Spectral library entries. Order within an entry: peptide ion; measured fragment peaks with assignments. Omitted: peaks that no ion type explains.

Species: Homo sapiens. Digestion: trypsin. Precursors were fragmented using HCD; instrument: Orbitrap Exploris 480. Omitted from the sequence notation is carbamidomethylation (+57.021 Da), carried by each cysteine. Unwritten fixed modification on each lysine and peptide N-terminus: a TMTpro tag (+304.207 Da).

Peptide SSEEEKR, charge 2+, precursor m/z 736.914
-----
112.087, 14.8 [imm. R-NH3]
175.119, 72.1 [y1]
305.215, 26.9 [cleaved tag]
392.246, 24.1 [b1]
580.327, 13.9 [a3]
590.395, 19.4 [y2-NH3]
607.421, 100.0 [y2]
608.322, 37.9 [b3]
727.909, 14.0 [p-H2O++]
728.402, 51.7 [p-NH3++]
865.506, 27.3 [y4]
866.406, 32.1 [b5]
1081.584, 21.3 [y6]
-----
Match confidence: 0.95

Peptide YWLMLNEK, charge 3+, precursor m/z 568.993
-----
159.092, 16.6 [imm. W]
228.134, 6.3 [internal-LN]
305.214, 24.7 [cleaved tag]
440.283, 15.2 [a1]
451.320, 54.9 [y1]
468.278, 75.7 [b1]
562.352, 6.8 [y2-H2O]
580.363, 23.9 [y2]
626.362, 23.2 [a2]
654.357, 100.0 [b2]
677.379, 16.3 [y3-NH3]
694.405, 30.0 [y3]
739.446, 16.0 [a3]
767.441, 95.8 [b3]
790.463, 7.8 [y4-NH3]
807.490, 8.0 [y4]
870.486, 4.5 [a4]
898.481, 21.6 [b4]
-----
Match confidence: 0.99

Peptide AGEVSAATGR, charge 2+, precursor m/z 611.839
-----
112.087, 21.7 [imm. R-NH3]
158.092, 34.0 [y1-NH3]
175.119, 100.0 [y1]
215.114, 16.8 [y2-NH3]
232.140, 17.1 [y2]
305.214, 20.7 [cleaved tag]
316.161, 21.5 [y3-NH3]
348.256, 12.4 [a1]
376.252, 19.4 [b1]
386.699, 23.4 [y8-H2O++]
404.225, 16.5 [y4]
475.262, 13.2 [y5]
562.320, 34.7 [b3]
661.359, 43.9 [y7]
730.406, 17.1 [b5-H2O]
748.416, 25.3 [b5]
819.454, 20.1 [b6]
847.427, 24.7 [y9]
890.488, 13.6 [b7]
-----
Match confidence: 0.99